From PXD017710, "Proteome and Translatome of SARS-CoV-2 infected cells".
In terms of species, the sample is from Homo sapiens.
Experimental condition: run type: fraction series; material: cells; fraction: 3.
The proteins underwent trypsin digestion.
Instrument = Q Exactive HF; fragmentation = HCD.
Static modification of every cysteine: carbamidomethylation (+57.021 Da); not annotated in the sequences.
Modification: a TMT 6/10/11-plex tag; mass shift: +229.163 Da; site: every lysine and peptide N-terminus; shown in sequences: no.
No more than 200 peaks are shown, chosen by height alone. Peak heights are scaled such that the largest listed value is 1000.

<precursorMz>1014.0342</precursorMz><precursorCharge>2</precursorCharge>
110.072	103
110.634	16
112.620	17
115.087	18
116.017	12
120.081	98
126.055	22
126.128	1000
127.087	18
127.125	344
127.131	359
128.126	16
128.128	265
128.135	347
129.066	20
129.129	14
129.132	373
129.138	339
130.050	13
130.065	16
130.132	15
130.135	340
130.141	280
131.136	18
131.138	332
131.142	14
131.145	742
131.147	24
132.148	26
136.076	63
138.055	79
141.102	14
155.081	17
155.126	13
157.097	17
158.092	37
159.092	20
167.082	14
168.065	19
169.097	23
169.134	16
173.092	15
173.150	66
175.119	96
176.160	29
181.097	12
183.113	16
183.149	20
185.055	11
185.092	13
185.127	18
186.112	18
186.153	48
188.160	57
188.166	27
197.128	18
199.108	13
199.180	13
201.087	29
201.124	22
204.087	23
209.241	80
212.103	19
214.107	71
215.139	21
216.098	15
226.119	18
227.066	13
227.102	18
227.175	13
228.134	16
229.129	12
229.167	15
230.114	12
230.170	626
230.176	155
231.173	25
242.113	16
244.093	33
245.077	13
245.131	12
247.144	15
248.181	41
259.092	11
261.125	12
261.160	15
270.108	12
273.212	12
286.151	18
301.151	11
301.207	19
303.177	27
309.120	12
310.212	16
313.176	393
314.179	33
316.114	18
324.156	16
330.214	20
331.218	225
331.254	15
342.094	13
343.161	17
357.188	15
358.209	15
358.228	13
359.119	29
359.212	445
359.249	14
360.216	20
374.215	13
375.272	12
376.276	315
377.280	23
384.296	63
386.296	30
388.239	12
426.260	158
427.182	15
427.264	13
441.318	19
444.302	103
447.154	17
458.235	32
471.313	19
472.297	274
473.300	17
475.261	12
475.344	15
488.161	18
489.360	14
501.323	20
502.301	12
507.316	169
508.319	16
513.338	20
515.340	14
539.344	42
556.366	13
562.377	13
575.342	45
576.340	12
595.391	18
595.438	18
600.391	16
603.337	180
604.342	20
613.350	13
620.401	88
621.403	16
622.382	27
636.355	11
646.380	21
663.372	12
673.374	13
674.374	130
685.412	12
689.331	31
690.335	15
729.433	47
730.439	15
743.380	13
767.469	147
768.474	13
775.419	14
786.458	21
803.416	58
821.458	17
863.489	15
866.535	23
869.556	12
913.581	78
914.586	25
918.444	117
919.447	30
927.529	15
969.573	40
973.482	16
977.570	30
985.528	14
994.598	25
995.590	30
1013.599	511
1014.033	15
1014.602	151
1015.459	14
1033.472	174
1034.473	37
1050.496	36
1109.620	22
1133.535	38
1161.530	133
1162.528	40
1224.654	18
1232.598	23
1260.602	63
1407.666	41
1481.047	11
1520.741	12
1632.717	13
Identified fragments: 376.276 [y1+] | 507.316 [y2+] | 620.401 [y3+] | 767.469 [y4+] | 866.535 [y5+] | 994.598 [y6+] | 1109.620 [y7+] | 1224.654 [y8+] | 359.212 [b1+] | 472.297 [b2+] | 603.337 [b3+] | 674.374 [b4+] | 803.416 [b5+] | 918.444 [b6+] | 1033.472 [b7+] | 1161.530 [b8+] | 1260.602 [b9+] | 1407.666 [b10+] | 1520.741 [b11+] | 359.249 [y1-NH3+] | 977.570 [y6-NH3+] | 331.218 [a1+] | 444.302 [a2+] | 575.342 [a3+] | 646.380 [a4+] | 775.419 [a5+] | 1133.535 [a8+] | 1232.598 [a9+] | 1014.033 [prec++] | 173.092 [internal-AE-CO] | 201.087 [internal-AE] | 216.098 [internal-DQ-CO] | 227.066 [internal-ED-H2O] | 228.134 [internal-QV] | 244.093 [internal-DQ] | 245.077 [internal-ED] | 245.131 [internal-IM] | 247.144 [internal-VF] | 261.160 [internal-FL] | 316.114 [internal-AED] | 343.161 [internal-DQV] | 359.119 [internal-DDQ] | 447.154 [internal-MAED] | 488.161 [internal-EDDQ] | 120.081 [immonium F] | 230.170 [intact tag] | 126.128 [reporter ion] | 127.125 [reporter ion] | 127.131 [reporter ion] | 128.126 [reporter ion] | 128.128 [reporter ion] | 128.135 [reporter ion] | 129.129 [reporter ion] | 129.132 [reporter ion] | 129.138 [reporter ion] | 130.132 [reporter ion] | 130.135 [reporter ion] | 130.141 [reporter ion] | 131.136 [reporter ion] | 131.138 [reporter ion] | 131.142 [reporter ion] | 131.145 [reporter ion] | 131.147 [reporter ion] | 132.148 [reporter ion M+1] | 231.173 [intact tag M+1] | 360.216 [b1+ M+1] | 377.280 [y1+ M+1] | 473.300 [b2+ M+1] | 508.319 [y2+ M+1] | 576.340 [a3+ M+1] | 604.342 [b3+ M+1] | 621.403 [y3+ M+1] | 768.474 [y4+ M+1] | 919.447 [b6+ M+1] | 1034.473 [b7+ M+1] | 1162.528 [b8+ M+1]
Best match: EIMAEDDQVFLMK
Probability correct: 0.99
Modified residues: only the fixed ones
Theoretical neutral mass: 2026.0521 Da
Precursor mass error: +0.9 ppm
Backbone bonds with an ion: 12 of 12
Neutral mass: 2026.054 Da
Order not shown by the fragments: none